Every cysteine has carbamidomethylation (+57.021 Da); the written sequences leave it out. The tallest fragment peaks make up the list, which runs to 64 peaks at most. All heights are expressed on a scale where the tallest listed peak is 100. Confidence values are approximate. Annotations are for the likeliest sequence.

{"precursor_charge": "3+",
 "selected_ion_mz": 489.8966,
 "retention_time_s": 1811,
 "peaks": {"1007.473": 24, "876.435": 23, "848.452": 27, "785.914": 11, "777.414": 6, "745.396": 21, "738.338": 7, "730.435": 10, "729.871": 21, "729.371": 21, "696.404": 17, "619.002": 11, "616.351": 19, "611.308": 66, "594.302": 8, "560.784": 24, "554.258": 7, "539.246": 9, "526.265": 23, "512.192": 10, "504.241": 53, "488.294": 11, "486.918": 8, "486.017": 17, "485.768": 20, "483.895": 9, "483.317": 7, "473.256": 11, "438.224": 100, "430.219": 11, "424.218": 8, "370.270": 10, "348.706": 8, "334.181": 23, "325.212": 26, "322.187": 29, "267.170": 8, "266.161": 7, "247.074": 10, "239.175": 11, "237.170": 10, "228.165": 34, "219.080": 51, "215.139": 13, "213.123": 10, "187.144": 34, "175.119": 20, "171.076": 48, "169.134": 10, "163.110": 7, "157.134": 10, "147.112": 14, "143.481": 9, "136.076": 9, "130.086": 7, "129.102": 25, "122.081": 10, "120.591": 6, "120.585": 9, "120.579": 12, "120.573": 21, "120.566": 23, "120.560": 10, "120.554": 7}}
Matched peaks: y1 175.12, y4 488.29, y5 616.35, y6 745.40, y7 876.44, y8 1007.47, y8++ 504.24, y9++ 560.78, y10++ 611.31, b2 247.07, a2 219.08, precursor-H2O+++ 483.90
Rank 1: DMTIMMEQGQKR
Assignment confidence: 99%
Molecular formula: C58H102N18O20S3 | Backbone bonds with an ion: 8 of 11 | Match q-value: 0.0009 | Organism: Caenorhabditis elegans | Neutral mass: 1466.668 Da | Order not shown by the fragments: D1-M2, G9-K11

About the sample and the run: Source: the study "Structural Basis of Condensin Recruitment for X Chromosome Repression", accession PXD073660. Organism: Caenorhabditis elegans. Sample details: treatment: BS3 cross-linking; dose: 0.5 mM BS3; extract: in-gel trypsin digest of cross-linked bands. Enzymatic digestion was performed using trypsin. MS used: Orbitrap Ascend.